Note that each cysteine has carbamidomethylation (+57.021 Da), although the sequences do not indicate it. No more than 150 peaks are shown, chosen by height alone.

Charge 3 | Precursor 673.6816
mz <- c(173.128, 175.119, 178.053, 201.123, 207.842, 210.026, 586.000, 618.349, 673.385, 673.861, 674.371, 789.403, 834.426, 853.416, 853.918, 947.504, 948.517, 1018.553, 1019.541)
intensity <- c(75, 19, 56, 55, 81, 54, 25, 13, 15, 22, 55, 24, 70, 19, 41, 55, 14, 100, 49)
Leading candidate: ISIEDDTNIALSEDTVKR
Chance of being right: 90%
Modified residues: none
Elemental formula: C84H143N23O34
Calculated monoisotopic mass: 2018.0168 Da
Precursor mass error: +3.1 ppm
Share of listed intensity explained: 40%
Bond coverage: 5 of 17
Protein match: Transketolase (RAM_14275, A0A9R0NVE1)
Location: 212-229
Organism: Amycolatopsis mediterranei
Labelled peaks: a2 (173.128), y1 (175.119), b2 (201.123), y7 (834.426), y15++ (853.416), y9 (1018.553)

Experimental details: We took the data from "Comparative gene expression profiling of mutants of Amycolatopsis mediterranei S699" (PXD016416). organism=Amycolatopsis mediterranei S699. Cells lysed in SDS/DTT buffer with heat-freeze cycles and bead beating, acetone/TCA precipitation, trypsin digestion (in-solution or in-gel), nanoLC C18 reversed-phase with data-dependent MS/MS on an Orbitrap. Experimental condition: material: cells. Enzymatic digestion was performed using trypsin. Instrument: Q Exactive.